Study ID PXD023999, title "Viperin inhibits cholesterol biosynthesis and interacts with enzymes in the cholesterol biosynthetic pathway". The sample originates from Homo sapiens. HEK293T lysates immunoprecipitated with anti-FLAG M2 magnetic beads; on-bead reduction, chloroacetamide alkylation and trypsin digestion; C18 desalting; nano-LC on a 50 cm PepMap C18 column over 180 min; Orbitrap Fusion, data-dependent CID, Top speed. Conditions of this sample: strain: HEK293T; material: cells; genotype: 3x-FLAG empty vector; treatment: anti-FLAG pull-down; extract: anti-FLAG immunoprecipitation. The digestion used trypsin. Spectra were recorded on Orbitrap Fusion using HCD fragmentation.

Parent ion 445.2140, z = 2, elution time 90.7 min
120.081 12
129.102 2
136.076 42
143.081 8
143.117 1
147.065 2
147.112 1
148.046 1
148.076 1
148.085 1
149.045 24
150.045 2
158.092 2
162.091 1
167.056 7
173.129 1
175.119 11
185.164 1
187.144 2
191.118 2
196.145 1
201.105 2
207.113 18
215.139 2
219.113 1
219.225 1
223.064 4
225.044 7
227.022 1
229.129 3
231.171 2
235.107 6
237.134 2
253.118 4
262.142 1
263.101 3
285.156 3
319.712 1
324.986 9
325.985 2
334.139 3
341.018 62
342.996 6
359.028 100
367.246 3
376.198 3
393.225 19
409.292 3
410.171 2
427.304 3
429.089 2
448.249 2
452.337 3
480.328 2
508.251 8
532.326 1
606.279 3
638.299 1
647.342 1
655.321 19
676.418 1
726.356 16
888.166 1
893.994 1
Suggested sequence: YAFDFAR
Chance of being right: 99%
Other possibilities: none close
Modified residues: none; Explained intensity: 35%; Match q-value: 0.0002
Peaks accounted for:
ion	m/z
imm(Y)	136.08
y3	393.23
y5	655.32
a2	207.11
y6	726.36
imm(F)	120.08
y1	175.12
y4	508.25
b2	235.11
internal AFD	334.14
y2-17	229.13
y3-17	376.20
internal FDF	410.17
y1-17	158.09
y5-17	638.30